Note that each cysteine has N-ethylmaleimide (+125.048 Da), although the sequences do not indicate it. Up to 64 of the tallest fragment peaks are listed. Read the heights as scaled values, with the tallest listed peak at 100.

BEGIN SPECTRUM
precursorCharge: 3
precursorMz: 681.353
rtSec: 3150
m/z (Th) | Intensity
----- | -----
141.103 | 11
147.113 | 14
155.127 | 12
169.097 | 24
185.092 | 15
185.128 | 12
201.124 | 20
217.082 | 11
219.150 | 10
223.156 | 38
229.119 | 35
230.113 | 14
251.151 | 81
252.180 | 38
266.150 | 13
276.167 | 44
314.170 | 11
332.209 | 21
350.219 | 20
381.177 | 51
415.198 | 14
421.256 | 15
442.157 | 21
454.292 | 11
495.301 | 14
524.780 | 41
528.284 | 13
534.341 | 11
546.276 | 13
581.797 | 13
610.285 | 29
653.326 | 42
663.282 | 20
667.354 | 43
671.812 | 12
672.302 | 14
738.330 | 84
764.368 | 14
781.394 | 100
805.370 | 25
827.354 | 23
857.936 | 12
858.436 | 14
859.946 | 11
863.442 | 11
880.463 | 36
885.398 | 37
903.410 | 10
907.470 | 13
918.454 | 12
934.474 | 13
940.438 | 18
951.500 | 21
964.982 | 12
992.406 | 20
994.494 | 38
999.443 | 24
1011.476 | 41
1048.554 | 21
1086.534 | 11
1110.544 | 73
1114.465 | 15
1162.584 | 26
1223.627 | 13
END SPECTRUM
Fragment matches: y1 155.127 | a2 201.124 | b2 229.119 | y2 252.180 | y5 495.301 | y11^2 524.780 | b10^2 546.276 | b11^2 581.797 | y7 667.354 | y8-NH3 764.368 | y8 781.394 | y17^2 857.936 | y17^2 13C 858.436 | y9-NH3 863.442 | y9 880.463 | y18^2 907.470 | y10-NH3 934.474 | y10 951.500 | y19^2 964.982 | b9 994.494 | y11 1048.554 | b11 1162.584
Possible identities:
  IDVDQK(+8)TDAPAVNGDAATPK(+8) | very strong, 99%
Modified residues: a heavy SILAC label on K6 and a heavy SILAC label on K20 | Elemental formula: C73[13C]12H140N20[15N]4O33 | From protein: A-kinase anchor protein 200 (Akap200, Q9VLL3) | Residues: 32-51 | Organism: Drosophila melanogaster | Precursor neutral mass: 2041.037 Da | Stretches of unproven order: D4-A9, G14-D15, A16-T18

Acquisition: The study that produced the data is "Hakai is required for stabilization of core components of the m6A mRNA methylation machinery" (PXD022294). Biological source: Drosophila melanogaster. Recorded for this sample: strain: S2R+; material: cells; silac mix: Hakai knockdown (heavy) vs lacZ control knockdown (light), forward. Protein digestion was performed with trypsin. Run on Q Exactive Plus, fragmented with HCD.